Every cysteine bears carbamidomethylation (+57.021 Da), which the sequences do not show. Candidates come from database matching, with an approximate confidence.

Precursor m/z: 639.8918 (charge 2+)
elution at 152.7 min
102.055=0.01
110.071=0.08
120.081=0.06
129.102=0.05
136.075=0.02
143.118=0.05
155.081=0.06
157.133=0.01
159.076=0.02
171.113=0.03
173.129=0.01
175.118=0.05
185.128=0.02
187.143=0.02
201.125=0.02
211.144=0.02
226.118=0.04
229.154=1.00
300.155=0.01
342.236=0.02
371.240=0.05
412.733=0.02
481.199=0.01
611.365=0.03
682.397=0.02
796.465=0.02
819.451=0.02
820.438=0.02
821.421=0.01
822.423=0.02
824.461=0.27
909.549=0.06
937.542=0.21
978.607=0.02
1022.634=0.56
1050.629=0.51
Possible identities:
- TLRPLNELLPL, leaning, 75%
Neutral mass: 1277.769 Da
Assignments:
| m/z | ion |
|---|---|
| 229.154 | y2 |
| 342.236 | y3 |
| 371.240 | b3 |
| 824.461 | b7 |
| 412.733 | b7^2+ |
| 937.542 | b8 |
| 1050.629 | b9 |
| 211.144 | y2-H2O |
| 187.143 | a2 |
| 796.465 | a7 |
| 909.549 | a8 |
| 1022.634 | a9 |
| 102.055 | imm(E) |

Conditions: The peptides come from proteins digested with trypsin. The instrument in this experiment was Q Exactive Plus.